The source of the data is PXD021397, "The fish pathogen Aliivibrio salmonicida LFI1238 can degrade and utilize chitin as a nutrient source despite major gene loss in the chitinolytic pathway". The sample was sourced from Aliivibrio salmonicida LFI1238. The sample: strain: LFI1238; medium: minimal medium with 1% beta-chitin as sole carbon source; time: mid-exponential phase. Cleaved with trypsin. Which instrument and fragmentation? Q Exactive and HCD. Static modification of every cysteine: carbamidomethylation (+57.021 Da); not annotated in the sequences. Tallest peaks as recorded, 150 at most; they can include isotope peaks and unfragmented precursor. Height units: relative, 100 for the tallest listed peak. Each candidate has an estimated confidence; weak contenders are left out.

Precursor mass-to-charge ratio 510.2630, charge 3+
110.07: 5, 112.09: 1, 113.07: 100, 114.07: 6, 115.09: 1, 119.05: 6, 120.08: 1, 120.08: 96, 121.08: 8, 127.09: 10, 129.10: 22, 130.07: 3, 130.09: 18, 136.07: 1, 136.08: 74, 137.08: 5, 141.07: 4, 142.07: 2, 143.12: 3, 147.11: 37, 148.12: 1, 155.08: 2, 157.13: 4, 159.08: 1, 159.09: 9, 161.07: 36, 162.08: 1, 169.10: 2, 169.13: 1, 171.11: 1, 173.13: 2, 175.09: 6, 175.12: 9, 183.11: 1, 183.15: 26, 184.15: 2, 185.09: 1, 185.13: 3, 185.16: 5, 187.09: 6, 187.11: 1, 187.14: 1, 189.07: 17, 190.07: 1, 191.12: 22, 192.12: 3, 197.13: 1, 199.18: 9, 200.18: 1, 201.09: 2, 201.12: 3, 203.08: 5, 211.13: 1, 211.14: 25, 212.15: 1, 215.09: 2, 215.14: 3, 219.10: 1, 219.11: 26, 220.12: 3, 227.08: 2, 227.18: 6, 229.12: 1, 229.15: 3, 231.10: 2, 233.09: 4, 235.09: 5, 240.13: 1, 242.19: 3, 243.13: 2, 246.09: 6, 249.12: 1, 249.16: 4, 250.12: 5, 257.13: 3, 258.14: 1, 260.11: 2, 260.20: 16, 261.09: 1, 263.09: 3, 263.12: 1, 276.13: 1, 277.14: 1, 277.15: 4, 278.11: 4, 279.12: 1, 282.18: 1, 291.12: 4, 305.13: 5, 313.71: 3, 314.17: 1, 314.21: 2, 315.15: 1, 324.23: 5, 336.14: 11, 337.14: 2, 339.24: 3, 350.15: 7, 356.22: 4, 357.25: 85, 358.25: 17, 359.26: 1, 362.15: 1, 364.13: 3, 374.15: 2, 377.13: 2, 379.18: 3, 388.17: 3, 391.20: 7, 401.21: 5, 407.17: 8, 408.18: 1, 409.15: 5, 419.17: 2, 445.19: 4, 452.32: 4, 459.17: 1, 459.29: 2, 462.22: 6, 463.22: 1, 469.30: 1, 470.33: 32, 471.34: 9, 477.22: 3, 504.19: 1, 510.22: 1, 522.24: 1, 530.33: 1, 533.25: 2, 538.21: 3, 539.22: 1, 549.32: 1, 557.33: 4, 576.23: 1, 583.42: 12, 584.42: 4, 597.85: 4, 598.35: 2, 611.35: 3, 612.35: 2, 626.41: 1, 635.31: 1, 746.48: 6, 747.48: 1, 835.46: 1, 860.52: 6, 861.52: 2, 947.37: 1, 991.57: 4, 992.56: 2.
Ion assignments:
* 147.11 = y1 +K
* 260.20 = y2 +L
* 357.25 = y3 +P
* 470.33 = y4 +L
* 583.42 = y5 +L
* 746.48 = y6 +Y
* 860.52 = y7 +N
* 991.57 = y8 +M
* 189.07 = b2 +GM
* 336.14 = b3 +F
* 407.17 = b4 +A
* 538.21 = b5 +M
* 129.10 = y1-H2O
* 130.09 = y1-NH3
* 242.19 = y2-H2O
* 339.24 = y3-H2O
* 452.32 = y4-H2O
* 161.07 = a2
* 379.18 = a4
* 510.22 = a5
* 175.09 = int. AM-CO
* 183.15 = int. LP-CO
* 191.12 = int. FA-CO
* 199.18 = int. LL-CO
* 203.08 = int. AM
* 211.14 = int. LP
* 219.11 = int. FA
* 227.18 = int. LL
* 235.09 = int. MM-CO
* 246.09 = int. MN
* 249.16 = int. YL-CO
* 250.12 = int. NY-CO
* 263.09 = int. MM
* 277.15 = int. YL
* 278.11 = int. NY
* 279.12 = int. MF
* 324.23 = int. LLP
* 350.15 = int. MFA
* 377.13 = int. MMN
* 391.20 = int. NYL
* 409.15 = int. MNY
* 522.24 = int. MNYL
* 120.08 = imm F
* 136.08 = imm Y
* 121.08 = imm F isotope
* 137.08 = imm Y isotope
* 148.12 = y1 isotope
* 162.08 = a2 isotope
* 184.15 = int. LP-CO isotope
* 190.07 = b2 isotope
* 192.12 = int. FA-CO isotope
* 200.18 = int. LL-CO isotope
* 212.15 = int. LP isotope
* 220.12 = int. FA isotope
* 337.14 = b3 isotope
* 358.25 = y3 isotope
* 359.26 = y3 2nd isotope
* 408.18 = b4 isotope
* 471.34 = y4 isotope
* 539.22 = b5 isotope
* 584.42 = y5 isotope
* 747.48 = y6 isotope
* 861.52 = y7 isotope
* 992.56 = y8 isotope
Proposed sequence: GMFAMMNYLLPLK (near certain)
Modifications: none; Chemical formula: C71H113N15O16S3; Theoretical neutral mass: 1527.7652 Da; Protein: Phosphoenolpyruvate carboxykinase (ATP) (pckA, B6EGP7); Location: 214-226; Neutral mass: 1527.767 Da